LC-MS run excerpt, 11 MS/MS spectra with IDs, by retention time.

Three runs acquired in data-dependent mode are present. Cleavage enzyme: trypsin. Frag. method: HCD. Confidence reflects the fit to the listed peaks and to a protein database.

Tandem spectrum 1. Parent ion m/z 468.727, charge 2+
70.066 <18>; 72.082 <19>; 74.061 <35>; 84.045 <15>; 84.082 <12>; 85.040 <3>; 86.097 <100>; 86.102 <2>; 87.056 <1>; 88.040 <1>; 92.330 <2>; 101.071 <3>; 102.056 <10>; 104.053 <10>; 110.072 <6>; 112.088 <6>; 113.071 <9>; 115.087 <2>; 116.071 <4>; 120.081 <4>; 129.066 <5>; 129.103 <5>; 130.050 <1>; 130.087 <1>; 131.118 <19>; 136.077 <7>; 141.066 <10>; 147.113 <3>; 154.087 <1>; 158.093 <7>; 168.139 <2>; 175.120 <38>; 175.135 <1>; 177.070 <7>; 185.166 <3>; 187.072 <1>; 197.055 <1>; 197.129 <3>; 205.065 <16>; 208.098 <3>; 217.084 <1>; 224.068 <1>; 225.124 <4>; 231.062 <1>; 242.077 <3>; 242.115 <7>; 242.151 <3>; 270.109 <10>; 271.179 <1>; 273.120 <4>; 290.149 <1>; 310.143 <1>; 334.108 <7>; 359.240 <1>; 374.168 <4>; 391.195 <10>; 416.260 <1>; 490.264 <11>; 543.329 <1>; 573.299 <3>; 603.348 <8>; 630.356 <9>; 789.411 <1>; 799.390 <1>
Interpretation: M[Oxidation]GEIVTDR (prob. 0.99)
Chemical formula: C37H65N11O15S
Identified fragments:
  72.082 imm V
  74.061 imm T
  84.045 imm E-H2O
  86.097 imm L/I
  88.040 imm D
  102.056 imm E
  104.053 imm M
  112.088 imm R-NH3
  141.066 b2-CH4SO+
  158.093 y1-NH3+
  175.120 y1+
  177.070 a2+
  187.072 internal GE
  205.065 b2+
  217.084 internal TD
  270.109 b3-CH4SO+
  273.120 y2-NH3+
  290.149 y2+
  334.108 b3+
  374.168 y3-NH3+
  391.195 y3+
  490.264 y4+
  603.348 y5+
  789.411 y7+

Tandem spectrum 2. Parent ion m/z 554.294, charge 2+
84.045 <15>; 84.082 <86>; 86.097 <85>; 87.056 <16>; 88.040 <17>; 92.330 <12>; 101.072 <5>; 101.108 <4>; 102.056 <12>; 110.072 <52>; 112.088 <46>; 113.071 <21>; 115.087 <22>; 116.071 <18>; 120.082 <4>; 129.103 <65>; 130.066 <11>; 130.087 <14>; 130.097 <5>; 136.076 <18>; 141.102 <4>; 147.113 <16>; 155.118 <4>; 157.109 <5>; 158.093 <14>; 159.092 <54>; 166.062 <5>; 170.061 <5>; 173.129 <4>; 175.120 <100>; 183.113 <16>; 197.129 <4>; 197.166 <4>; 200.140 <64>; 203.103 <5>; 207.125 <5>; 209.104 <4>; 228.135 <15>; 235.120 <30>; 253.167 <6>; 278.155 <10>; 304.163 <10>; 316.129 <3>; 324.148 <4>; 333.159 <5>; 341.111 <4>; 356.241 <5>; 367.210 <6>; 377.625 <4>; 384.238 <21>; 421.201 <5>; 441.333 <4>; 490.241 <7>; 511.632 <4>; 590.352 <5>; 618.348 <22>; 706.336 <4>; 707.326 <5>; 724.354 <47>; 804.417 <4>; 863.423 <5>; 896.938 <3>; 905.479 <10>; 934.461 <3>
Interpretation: NLRPHWER (prob. 0.99)
Chemical formula: C49H74N18O12
Identified fragments:
  84.045 imm E-H2O
  86.097 imm L/I
  87.056 a1+
  102.056 imm E
  110.072 imm H
  112.088 imm R-NH3
  157.109 y1-H2O+
  158.093 y1-NH3+
  159.092 imm W
  175.120 y1+
  200.140 a2+
  207.125 internal PH-CO
  228.135 b2+
  235.120 internal PH
  304.163 y2+
  316.129 internal WE
  324.148 internal HW
  356.241 a3+
  367.210 b3-NH3+
  384.238 b3+
  421.201 internal PHW
  490.241 y3+
  590.352 a5+
  618.348 b5+
  706.336 y5-H2O+
  707.326 y5-NH3+
  724.354 y5+
  863.423 y6-NH3+

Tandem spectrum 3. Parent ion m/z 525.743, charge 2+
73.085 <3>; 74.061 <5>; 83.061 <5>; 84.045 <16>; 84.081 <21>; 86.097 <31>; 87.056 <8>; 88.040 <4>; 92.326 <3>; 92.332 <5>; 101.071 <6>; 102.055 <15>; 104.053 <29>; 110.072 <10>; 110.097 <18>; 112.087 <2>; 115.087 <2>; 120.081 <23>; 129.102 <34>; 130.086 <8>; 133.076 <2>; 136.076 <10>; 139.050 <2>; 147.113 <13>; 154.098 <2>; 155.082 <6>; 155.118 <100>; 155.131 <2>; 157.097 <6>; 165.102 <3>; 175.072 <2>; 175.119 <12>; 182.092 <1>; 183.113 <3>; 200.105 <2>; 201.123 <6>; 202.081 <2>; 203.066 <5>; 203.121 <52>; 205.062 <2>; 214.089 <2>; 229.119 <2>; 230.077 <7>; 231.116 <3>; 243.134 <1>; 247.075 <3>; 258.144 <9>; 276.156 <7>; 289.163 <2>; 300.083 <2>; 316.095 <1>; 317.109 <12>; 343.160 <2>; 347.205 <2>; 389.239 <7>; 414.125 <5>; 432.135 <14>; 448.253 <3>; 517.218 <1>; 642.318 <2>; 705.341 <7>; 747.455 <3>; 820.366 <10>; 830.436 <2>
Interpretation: VMDSNDLEK (prob. 0.99)
Chemical formula: C42H71N11O18S
Identified fragments:
  84.045 imm E-H2O
  84.081 imm K-NH3
  86.097 imm L/I
  87.056 imm N
  88.040 imm D
  102.055 imm E
  104.053 imm M
  129.102 y1-H2O+
  130.086 y1-NH3+
  147.113 y1+
  203.121 a2+
  231.116 b2+
  258.144 y2-H2O+
  276.156 y2+
  317.109 internal DSN
  343.160 internal NDL
  389.239 y3+
  432.135 internal DSND
  705.341 y6+
  820.366 y7+

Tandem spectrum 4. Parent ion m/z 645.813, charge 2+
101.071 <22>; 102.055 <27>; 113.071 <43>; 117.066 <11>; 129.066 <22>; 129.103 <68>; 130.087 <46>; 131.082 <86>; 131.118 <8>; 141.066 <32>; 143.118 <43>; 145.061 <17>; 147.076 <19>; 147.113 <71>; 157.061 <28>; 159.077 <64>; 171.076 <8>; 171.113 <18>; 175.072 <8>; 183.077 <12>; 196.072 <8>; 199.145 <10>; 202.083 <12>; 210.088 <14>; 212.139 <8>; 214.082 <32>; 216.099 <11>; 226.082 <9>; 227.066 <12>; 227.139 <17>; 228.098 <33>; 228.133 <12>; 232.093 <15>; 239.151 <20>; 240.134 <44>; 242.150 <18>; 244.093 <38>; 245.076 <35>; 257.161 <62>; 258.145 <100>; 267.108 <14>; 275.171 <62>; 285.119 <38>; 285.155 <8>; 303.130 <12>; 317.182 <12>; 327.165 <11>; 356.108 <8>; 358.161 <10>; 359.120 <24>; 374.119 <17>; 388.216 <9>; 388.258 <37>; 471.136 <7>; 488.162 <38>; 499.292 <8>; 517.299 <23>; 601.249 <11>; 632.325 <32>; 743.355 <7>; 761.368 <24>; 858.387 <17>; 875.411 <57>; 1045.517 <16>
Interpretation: ASSGLNEDEIQK (prob. 0.99)
Chemical formula: C52H87N15O23
Identified fragments:
  101.071 imm Q
  102.055 imm E
  117.066 internal SG-CO
  129.103 y1-H2O+
  130.087 y1-NH3+
  131.082 a2+
  141.066 b2-H2O+
  143.118 internal GL-CO
  145.061 internal SG
  147.076 internal SS-CO
  147.113 y1+
  157.061 internal SS-H2O
  159.077 b2+
  171.113 internal GL
  175.072 internal SS
  214.082 internal SSG-H2O
  216.099 internal NE-CO
  226.082 internal NE-H2O
  227.066 internal ED-H2O
  228.098 b3-H2O+
  228.133 internal LN
  232.093 internal SSG
  242.150 internal IQ
  244.093 internal NE
  245.076 internal ED
  257.161 y2-H2O+
  258.145 y2-NH3+
  275.171 y2+
  285.119 b4-H2O+
  285.155 internal GLN
  303.130 b4+
  356.108 internal EDE-H2O
  358.161 internal DEI
  359.120 internal NED
  374.119 internal EDE
  388.258 y3+
  488.162 internal NEDE
  499.292 y4-H2O+
  517.299 y4+
  632.325 y5+
  743.355 y6-H2O+
  761.368 y6+
  858.387 y7-NH3+
  875.411 y7+
  1045.517 y9+

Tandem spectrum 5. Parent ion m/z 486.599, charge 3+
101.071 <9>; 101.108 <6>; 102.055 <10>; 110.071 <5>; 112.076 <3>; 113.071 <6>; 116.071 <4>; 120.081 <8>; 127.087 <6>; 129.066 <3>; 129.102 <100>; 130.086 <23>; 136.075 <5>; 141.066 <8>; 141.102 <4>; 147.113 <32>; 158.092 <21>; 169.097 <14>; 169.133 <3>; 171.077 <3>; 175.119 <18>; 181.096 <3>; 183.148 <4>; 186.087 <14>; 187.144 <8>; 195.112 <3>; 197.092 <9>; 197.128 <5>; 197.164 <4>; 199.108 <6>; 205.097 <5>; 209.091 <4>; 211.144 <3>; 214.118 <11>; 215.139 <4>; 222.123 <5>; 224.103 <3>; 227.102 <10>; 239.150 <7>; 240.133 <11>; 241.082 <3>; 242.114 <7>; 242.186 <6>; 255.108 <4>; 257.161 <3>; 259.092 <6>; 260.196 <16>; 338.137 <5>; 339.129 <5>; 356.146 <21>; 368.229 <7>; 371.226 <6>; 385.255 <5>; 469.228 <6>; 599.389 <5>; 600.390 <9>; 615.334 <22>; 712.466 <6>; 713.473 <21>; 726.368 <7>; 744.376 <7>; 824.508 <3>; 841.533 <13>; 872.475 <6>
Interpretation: VNASTLKEPEEIK (prob. 0.99)
Chemical formula: C63H108N16O23
Identified fragments:
  101.108 imm K
  102.055 imm E
  129.102 y1-H2O+
  130.086 y1-NH3+
  147.113 y1+
  197.092 b2-NH3+
  214.118 b2+
  242.186 y2-H2O+
  257.161 a3+
  260.196 y2+
  338.137 internal EPE-H2O
  356.146 internal EPE
  371.226 y3-H2O+
  469.228 internal PEEI
  615.334 y5+
  726.368 y6-H2O+
  744.376 y6+
  872.475 y7+

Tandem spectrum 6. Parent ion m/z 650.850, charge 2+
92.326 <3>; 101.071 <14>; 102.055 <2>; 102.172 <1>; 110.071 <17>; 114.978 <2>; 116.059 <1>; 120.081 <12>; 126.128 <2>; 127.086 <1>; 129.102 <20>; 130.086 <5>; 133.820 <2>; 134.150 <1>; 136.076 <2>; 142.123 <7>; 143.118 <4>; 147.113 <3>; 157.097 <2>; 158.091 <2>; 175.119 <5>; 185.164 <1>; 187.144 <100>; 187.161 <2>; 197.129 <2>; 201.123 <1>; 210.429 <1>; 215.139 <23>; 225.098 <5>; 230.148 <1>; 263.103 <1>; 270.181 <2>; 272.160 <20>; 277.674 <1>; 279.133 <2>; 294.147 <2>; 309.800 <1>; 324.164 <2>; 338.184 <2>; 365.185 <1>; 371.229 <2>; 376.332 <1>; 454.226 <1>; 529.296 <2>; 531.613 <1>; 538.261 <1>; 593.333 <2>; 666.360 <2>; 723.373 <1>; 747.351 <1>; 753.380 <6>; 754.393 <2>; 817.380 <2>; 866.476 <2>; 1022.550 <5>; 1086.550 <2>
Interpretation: TIGVISHVEAM[Oxidation]K (prob. 0.99)
Chemical formula: C56H97N15O18S
Identified fragments:
  102.055 imm E
  110.071 imm H
  129.102 y1-H2O+
  130.086 y1-NH3+
  147.113 y1+
  157.097 internal GV
  187.144 a2+
  197.129 b2-H2O+
  201.123 internal IS
  215.139 b2+
  225.098 internal SH
  230.148 y2-CH4SO+
  270.181 internal IGV
  272.160 b3+
  294.147 y2+
  324.164 internal SHV
  338.184 internal ISH
  365.185 y3+
  371.229 b4+
  529.296 y5-CH4SO+
  666.360 y6-CH4SO+
  817.380 y7+
  866.476 y8-CH4SO+
  1086.550 y10+

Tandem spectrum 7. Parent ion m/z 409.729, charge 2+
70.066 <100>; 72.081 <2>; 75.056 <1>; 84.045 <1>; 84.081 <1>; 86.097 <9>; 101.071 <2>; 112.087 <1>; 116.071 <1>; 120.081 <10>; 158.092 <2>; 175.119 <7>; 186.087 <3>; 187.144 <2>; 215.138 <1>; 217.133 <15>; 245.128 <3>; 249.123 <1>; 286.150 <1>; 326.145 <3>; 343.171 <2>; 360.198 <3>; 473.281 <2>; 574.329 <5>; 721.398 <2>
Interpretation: PFTLGQR (prob. 0.99)
Chemical formula: C37H59N11O10
Identified fragments:
  70.066 imm P
  84.045 imm Q-NH3
  86.097 imm L/I
  101.071 imm Q
  112.087 imm R-NH3
  120.081 imm F
  158.092 y1-NH3+
  175.119 y1+
  186.087 internal GQ
  187.144 internal TL-CO
  215.138 internal TL
  217.133 a2+
  245.128 b2+
  249.123 internal FT
  286.150 y2-NH3+
  343.171 y3-NH3+
  360.198 y3+
  473.281 y4+
  574.329 y5+
  721.398 y6+

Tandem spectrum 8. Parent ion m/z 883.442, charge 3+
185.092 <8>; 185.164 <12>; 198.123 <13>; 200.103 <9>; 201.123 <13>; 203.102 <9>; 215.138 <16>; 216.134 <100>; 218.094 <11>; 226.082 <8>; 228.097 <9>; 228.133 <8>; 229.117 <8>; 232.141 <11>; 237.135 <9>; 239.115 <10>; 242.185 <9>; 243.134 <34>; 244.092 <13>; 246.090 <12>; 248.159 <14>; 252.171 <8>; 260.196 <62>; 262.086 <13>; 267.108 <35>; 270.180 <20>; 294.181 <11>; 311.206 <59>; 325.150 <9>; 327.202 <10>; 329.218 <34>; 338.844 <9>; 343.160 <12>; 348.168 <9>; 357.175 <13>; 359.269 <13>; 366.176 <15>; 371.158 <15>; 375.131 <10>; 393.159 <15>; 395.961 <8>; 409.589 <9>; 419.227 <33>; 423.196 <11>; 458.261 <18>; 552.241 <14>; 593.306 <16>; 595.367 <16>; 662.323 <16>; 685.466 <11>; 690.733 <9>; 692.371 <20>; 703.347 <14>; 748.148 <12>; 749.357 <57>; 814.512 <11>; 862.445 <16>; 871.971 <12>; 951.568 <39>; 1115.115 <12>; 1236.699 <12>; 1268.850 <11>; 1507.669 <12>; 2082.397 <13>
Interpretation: SKLENMFANM[Oxidation]TEGEVHEVNIVLK (prob. 0.85)
Chemical formula: C114H186N30O38S2
Identified fragments:
  198.123 b2-H2O+
  216.134 b2+
  242.185 y2-H2O+
  260.196 y2+
  311.206 b3-H2O+
  325.150 internal EVN-H2O
  327.202 internal VNI
  329.218 b3+
  343.160 internal EVN
  348.168 internal EVH-H2O
  357.175 internal LEN
  359.269 y3+
  366.176 internal EVH
  393.159 internal NMF
  458.261 b4+
  685.466 y6+
  703.347 b6+
  814.512 y7+
  951.568 y8+
  1236.699 y11+

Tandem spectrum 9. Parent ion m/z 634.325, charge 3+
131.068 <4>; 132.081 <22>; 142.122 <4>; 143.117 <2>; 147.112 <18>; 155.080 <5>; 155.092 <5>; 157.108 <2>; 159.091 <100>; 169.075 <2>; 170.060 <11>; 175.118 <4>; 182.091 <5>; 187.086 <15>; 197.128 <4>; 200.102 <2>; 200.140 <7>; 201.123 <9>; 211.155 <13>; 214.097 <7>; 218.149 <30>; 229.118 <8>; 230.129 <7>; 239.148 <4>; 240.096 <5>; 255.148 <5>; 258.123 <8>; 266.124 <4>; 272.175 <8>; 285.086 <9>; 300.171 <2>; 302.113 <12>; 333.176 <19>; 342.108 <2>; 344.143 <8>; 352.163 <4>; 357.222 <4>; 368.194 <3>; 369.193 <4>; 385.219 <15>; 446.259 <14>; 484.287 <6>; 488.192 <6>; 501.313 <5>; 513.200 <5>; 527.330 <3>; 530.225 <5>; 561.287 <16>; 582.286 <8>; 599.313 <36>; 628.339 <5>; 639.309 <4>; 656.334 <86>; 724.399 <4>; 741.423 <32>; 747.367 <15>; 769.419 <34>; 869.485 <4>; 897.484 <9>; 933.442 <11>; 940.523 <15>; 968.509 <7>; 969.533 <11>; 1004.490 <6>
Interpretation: RVEVDGIQAWWDLDAK (prob. 0.99)
Chemical formula: C86H129N23O26
Identified fragments:
  147.112 y1+
  159.091 imm W
  200.102 internal QA
  200.140 y2-H2O+
  201.123 y2-NH3+
  218.149 y2+
  229.118 internal VE
  230.129 internal AW-CO
  239.148 b2-NH3+
  258.123 internal AW
  302.113 internal WD
  333.176 y3+
  344.143 internal EVD
  357.222 a3+
  368.194 b3-NH3+
  385.219 b3+
  446.259 y4+
  484.287 b4+
  488.192 internal WWD
  530.225 internal WDLD
  561.287 y5+
  582.286 b5-NH3+
  599.313 b5+
  628.339 a6+
  639.309 b6-NH3+
  656.334 b6+
  741.423 a7+
  747.367 y6+
  769.419 b7+
  869.485 a8+
  897.484 b8+
  933.442 y7+
  940.523 a9+
  968.509 b9+
  1004.490 y8+

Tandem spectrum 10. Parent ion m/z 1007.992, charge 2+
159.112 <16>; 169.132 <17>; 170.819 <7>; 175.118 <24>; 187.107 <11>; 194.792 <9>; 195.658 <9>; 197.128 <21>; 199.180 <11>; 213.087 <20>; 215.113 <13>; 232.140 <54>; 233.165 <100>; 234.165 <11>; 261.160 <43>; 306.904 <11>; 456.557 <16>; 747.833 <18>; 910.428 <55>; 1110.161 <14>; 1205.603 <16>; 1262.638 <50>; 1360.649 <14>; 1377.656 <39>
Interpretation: FLETFDGPVVFSVESEGR (prob. 0.90)
Chemical formula: C92H135N21O30
Identified fragments:
  159.112 internal SV-CO
  169.132 internal PV-CO
  175.118 y1+
  187.107 internal SV
  197.128 internal PV
  215.113 y2-NH3+
  232.140 y2+
  233.165 a2+
  261.160 b2+
  910.428 y8+
  1205.603 y11+
  1262.638 y12+
  1360.649 y13-NH3+
  1377.656 y13+

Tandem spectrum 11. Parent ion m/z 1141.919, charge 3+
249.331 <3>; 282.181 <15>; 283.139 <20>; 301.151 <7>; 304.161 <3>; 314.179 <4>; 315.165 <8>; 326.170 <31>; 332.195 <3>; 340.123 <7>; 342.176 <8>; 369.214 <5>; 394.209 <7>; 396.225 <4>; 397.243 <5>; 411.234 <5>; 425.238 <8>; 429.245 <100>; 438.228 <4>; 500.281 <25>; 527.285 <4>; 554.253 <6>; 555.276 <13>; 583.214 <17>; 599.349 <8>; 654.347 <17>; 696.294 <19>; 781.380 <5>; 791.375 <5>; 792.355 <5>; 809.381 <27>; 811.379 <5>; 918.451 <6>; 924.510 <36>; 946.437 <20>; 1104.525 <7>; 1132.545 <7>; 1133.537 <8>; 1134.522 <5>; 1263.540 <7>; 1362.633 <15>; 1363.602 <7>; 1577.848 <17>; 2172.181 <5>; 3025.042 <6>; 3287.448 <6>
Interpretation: HSDNELLHWMVALDGKPLASGEVPLDVAPQGK (prob. 0.90)
Chemical formula: C152H239N41O47S
Identified fragments:
  282.181 internal PLA
  283.139 internal PQG
  301.151 internal DGK
  314.179 y3-H2O+
  315.165 y3-NH3+
  326.170 internal EVP
  332.195 y3+
  340.123 b3+
  369.214 internal PLAS
  396.225 internal VAPQ
  411.234 y4-H2O+
  425.238 internal VPLD
  429.245 y4+
  500.281 y5+
  554.253 internal HWMV
  555.276 internal PLASGE
  583.214 b5+
  599.349 y6+
  696.294 b6+
  781.380 a7+
  791.375 b7-H2O+
  792.355 b7-NH3+
  809.381 b7+
  924.510 y9+
  946.437 b8+
  1263.540 b10+
  1362.633 b11+
  1577.848 y16+